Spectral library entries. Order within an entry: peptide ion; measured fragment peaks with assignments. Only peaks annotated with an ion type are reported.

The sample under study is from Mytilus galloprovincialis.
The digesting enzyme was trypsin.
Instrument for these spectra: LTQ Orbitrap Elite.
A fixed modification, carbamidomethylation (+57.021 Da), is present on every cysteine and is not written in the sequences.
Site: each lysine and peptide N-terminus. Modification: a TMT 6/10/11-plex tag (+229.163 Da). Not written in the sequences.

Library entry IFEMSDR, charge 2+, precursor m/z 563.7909
102.05 4 imm(E)
104.05 10 imm(M)
112.09 9 imm(R-NH3)
120.08 27 imm(F)
158.09 17 y1-NH3+
175.12 84 y1+
230.17 100 tag ion
273.12 19 y2-NH3+
290.15 5 y2+
315.26 24 a1+
334.11 4 int(MSD)
343.25 26 b1+
360.15 15 y3-NH3+
377.18 8 y3+
408.16 5 int(FEM)
462.33 4 a2+
490.32 24 b2+
491.19 6 y4-NH3+
508.22 22 y4+
591.37 14 a3+
619.36 45 b3+
637.26 9 y5+
750.40 7 b4+
767.30 4 y6-NH3+
784.33 24 y6+
1126.57 21 parent+
Probability: 0.99

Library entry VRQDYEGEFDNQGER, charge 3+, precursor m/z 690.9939
101.07 16 imm(Q)
102.05 23 imm(E)
112.09 11 imm(R-NH3)
120.08 64 imm(F)
136.08 69 imm(Y)
158.09 17 y1-NH3+
159.08 10 int(EG-CO)
175.12 72 y1+
187.07 16 int(EG)
230.17 65 tag ion
243.17 10 b2++
301.24 12 a1+
304.16 9 y2+
329.24 12 b1+
344.16 9 y3-NH3+
361.18 22 y3+
468.31 24 b2-NH3+
472.22 14 y4-NH3+
485.34 13 b2+
489.24 11 y4+
510.77 18 b6++
586.26 18 y5-NH3+
596.37 10 b3-NH3+
603.28 100 y5+
603.80 30 b8++
711.40 88 b4-NH3+
718.31 25 y6+
728.43 86 b4+
848.35 10 y7-NH3+
865.38 46 y7+
874.46 11 b5-NH3+
994.42 12 y8+
1051.44 53 y9+
1077.54 22 b7+
1178.59 49 a8+
1180.48 17 y10+
1206.59 17 b8+
1343.55 16 y11+
1458.56 14 y12+
Probability: 0.99

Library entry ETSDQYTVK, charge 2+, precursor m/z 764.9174
136.08 15 imm(Y)
230.17 100 tag ion
331.22 24 a1+
359.21 29 b1+
376.28 46 y1+
432.27 8 a2+
460.26 13 b2+
475.34 12 y2+
519.30 4 a3+
547.29 9 b3+
576.39 22 y3+
644.31 4 b4-H2O+
662.32 73 b4+
739.45 9 y4+
762.38 9 a5+
790.38 41 b5+
850.49 8 y5-NH3+
867.51 9 y5+
925.44 12 a6+
953.44 24 b6+
1026.49 8 a7+
1036.47 8 b7-H2O+
1054.48 10 b7+
1528.82 13 parent+
Probability: 0.99

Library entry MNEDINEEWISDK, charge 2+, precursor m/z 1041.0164
159.09 12 imm(W)
230.17 100 tag ion
333.21 12 a1+
359.12 8 int(NED)
361.21 11 b1+
376.28 30 y1+
491.30 7 y2+
576.30 11 a3+
578.33 22 y3+
604.29 8 b3+
691.42 10 y4+
719.32 73 b4+
877.49 8 y5+
946.45 15 b6+
1075.49 11 b7+
1204.53 19 b8+
Probability: 0.99